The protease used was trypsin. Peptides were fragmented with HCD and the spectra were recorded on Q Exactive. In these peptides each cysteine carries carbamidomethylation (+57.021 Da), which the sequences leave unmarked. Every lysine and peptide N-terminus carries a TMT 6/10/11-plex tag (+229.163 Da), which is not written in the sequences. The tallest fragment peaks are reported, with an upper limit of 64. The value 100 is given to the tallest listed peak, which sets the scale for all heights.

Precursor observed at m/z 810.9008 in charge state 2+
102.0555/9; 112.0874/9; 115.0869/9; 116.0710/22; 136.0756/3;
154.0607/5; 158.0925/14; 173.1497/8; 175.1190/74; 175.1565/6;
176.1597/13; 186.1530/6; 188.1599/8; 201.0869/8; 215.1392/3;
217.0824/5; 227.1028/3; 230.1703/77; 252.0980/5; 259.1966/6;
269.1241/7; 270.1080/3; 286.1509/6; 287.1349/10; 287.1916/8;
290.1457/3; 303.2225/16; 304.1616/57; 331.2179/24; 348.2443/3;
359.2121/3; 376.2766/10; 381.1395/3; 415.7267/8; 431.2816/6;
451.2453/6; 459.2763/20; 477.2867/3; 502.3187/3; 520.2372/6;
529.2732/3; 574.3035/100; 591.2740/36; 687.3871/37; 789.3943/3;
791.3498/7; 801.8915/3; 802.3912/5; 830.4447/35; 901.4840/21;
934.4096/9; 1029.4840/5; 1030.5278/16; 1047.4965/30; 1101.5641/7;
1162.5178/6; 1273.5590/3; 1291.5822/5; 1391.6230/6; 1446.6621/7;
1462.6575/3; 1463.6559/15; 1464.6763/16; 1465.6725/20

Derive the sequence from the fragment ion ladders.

Precursor (2+) at m/z 810.9008: neutral mass 1619.787 Da.

With water plus a proton (19.018) as the starting point, the y ladder from the C-terminus reads:
y1 175.1190: +156.1012 = R
y2 304.1616: +129.0426 = E
y4 520.2372: +216.0756 = a gap that could be D + T, or E + S
y5 591.2740: +71.0368 = A
y7 791.3498: +200.0758 = a gap that could be A + E
y8 934.4096: +143.0598 = E(+14.02)
y9 1047.4965: +113.0869 = L/I
y10 1162.5178: +115.0213 = D
Going from the last y ion to the whole peptide (MH+): 458.28 = a gap that could be Q + T, after taking off the terminal +229.16

b series, read from the N-terminus, beginning at a proton (1.007):
b1 331.2179: +330.2106 = T with the terminal +229.16
b2 459.2763: +128.0584 = Q
b3 574.3035: +115.0272 = D
b4 687.3871: +113.0836 = L/I
b5 830.4447: +143.0576 = E(+14.02)
b6 901.4840: +71.0393 = A
b7 1030.5278: +129.0438 = E
b8 1101.5641: +71.0363 = A

These steps get as far as TQDLE(me)AEA<gap 216.0756>ER, leaving the gaps open. I and L are not distinguished.

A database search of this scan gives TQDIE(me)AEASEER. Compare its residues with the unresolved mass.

The gap of 216.0756 is SE, calculated 216.075.
Peptide mass: 1619.784 Da (calculated).

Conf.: probable, 90%
Peak labels: 175.1190 y1; 304.1616 y2; 520.2372 y4; 591.2740 y5; 791.3498 y7; 934.4096 y8; 1047.4965 y9; 1162.5178 y10; 331.2179 b1; 459.2763 b2; 574.3035 b3; 687.3871 b4; 830.4447 b5; 901.4840 b6; 1030.5278 b7; 1101.5641 b8; 158.0925 y1-NH3; 286.1509 y2-H2O; 287.1349 y2-NH3; 1029.4840 y9-H2O; 1273.5590 y11-NH3; 303.2225 a1; 431.2816 a2; 801.8915 prec-H2O 2+; 802.3912 prec-NH3 2+; 201.0869 internal AE; 217.0824 internal SE; 102.0555 imm E; 112.0874 imm R-NH3; 230.1703 cleaved tag